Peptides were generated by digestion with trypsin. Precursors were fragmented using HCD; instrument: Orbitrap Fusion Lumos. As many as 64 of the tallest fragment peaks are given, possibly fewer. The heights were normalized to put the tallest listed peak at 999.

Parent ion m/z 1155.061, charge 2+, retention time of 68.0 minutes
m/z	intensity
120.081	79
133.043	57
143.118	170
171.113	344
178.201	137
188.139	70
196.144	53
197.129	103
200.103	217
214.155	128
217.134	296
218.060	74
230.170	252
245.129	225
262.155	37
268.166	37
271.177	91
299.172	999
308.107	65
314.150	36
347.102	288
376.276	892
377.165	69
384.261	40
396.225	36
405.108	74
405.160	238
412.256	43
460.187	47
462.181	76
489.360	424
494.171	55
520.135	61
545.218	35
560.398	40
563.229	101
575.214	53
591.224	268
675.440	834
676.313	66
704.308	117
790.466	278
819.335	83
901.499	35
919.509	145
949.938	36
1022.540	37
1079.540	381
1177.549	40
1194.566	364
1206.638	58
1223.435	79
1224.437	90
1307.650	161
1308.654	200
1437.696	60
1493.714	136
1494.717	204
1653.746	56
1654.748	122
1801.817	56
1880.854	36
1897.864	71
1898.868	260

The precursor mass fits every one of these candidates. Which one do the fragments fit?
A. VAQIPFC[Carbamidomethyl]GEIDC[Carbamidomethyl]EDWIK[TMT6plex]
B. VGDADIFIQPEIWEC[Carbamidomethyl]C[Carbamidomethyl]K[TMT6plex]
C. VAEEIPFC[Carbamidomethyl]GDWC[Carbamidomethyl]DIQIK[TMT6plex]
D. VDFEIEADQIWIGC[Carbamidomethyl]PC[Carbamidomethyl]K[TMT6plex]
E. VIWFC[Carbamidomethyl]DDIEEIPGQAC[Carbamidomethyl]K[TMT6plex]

VAQIPFC[Carbamidomethyl]GEIDC[Carbamidomethyl]EDWIK[TMT6plex] (A). Looking at matched b and y ions, we get 14 for A, 1 for B, 3 for C, 1 for D and 1 for E.

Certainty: 0.99
Identified fragments: immonium F at 120.08, immonium C(cam) at 133.04, a2 at 143.12, b2 at 171.11, internal-AQ at 200.10, internal-PF-CO at 217.13, internal-C[Carbamidomethyl]G at 218.06, tag ion at 230.17, internal-PF at 245.13, a3 at 271.18, b3 at 299.17, internal-FC[Carbamidomethyl] at 308.11, internal-C[Carbamidomethyl]GE at 347.10, y1 at 376.28, a4 at 384.26, internal-DC[Carbamidomethyl]E at 405.11, internal-PFC[Carbamidomethyl] at 405.16, b4 at 412.26, internal-C[Carbamidomethyl]GEI at 460.19, internal-PFC[Carbamidomethyl]G at 462.18, y2 at 489.36, internal-FC[Carbamidomethyl]GE at 494.17, internal-DC[Carbamidomethyl]ED at 520.14, internal-PFC[Carbamidomethyl]GE at 591.22, y3 at 675.44, internal-PFC[Carbamidomethyl]GEI at 704.31, y4 at 790.47, y5-H2O at 901.50, y5 at 919.51, y6 at 1079.54, y7-NH3 at 1177.55, y7 at 1194.57, y8 at 1307.65, y8 13C at 1308.65, y10 at 1493.71, y10 13C at 1494.72, y11 at 1653.75, y13-NH3 at 1880.85, y13 at 1897.86